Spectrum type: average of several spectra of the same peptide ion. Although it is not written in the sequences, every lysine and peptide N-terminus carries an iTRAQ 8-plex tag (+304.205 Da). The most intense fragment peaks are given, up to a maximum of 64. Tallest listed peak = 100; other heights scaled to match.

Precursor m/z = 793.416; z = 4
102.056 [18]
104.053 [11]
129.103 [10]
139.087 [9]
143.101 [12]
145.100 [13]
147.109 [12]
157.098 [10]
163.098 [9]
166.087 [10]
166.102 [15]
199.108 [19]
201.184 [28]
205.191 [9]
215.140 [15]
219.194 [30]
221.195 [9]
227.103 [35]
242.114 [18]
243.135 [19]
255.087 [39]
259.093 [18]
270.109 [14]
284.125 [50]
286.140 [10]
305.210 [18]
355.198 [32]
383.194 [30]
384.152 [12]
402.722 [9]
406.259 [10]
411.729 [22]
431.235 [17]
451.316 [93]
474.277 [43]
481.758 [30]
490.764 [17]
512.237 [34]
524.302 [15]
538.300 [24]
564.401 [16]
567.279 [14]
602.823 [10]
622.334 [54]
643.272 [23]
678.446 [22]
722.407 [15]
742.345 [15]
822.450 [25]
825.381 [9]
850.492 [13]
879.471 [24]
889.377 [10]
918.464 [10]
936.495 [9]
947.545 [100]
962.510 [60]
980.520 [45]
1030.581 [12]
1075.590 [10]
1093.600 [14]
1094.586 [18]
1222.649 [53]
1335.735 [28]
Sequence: TTDVTGTIELPEGVEMVM(ox)PGDNIK
Probability: 80%
Other possibilities: TTDVTGTIELPEGVEM(ox)VMPGDNIK (15%)
Identified fragments, assuming the first: y1 451.32 | y2 564.40 | y3 678.45 | y5 850.49 | y6 947.55 | y6++ 474.28 | y7 1094.59 | y14++ 918.46 | b1 406.26 | b3 622.33 | b5 822.45 | b6 879.47 | b7 980.52 | b8 1093.60 | b9 1222.65 | b10 1335.74 | y7-CH4SO 1030.58 | b7-H2O 962.51 | b8-H2O 1075.59 | int(GV-CO) 129.10 | int(GV) 157.10 | int(PE-CO) 199.11 | int(TI) 215.14 | int(PE) 227.10 | int(IE) 243.14 | int(PGD) 270.11 | int(PEG) 284.13 | int(EGV) 286.14 | int(PEGV) 383.19 | int(PGDN) 384.15 | int(PEGVE) 512.24 | int(PEGVEM) 643.27 | imm(E) 102.06 | imm(M) 104.05 | cleaved tag 305.21

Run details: Material from Escherichia coli was analysed. Frag. method: HCD.